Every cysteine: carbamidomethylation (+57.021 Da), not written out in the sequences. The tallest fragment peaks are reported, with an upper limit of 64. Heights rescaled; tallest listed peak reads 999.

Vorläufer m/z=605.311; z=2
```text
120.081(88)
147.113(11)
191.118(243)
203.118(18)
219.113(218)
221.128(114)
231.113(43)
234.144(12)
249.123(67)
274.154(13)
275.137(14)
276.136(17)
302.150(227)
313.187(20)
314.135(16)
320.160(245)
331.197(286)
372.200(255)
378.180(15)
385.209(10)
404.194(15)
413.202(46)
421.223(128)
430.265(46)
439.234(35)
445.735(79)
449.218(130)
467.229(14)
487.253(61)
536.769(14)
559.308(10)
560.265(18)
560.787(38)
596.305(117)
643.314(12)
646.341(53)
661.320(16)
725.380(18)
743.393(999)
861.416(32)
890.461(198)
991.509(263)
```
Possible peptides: {"AFTFPSEVPSK": 0.99}
Modifications: none; Theoretical neutral mass: 1208.6077 Da; Intensity explained: 93%; Cleavages seen: 9 of 10
Fragment ions: y7 743.393, y3 331.197, y9 991.509, y7²⁺ 372.200, b3 320.160, a2 191.118, b3-H2O 302.150, b2 219.113, y8 890.461, b4-H2O 449.218, p-H2O²⁺ 596.305, int. FT-CO 221.128, immonium F 120.081, y8²⁺ 445.735, int. FT 249.123, y9-H2O²⁺ 487.253, y6 646.341, int. PSEV 413.202, y4 430.265, int. FT-H2O 231.113, y10-H2O²⁺ 560.787, a4 439.234, b8-H2O 861.416, y3-H2O 313.187, y7-H2O 725.380, int. PSE 314.135, b4 467.229, y2 234.144, y1 147.113, y5 559.308

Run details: Conditions of this sample: run type: standard. Which fragmentation method? HCD. Origin: chemical peptide synthesis.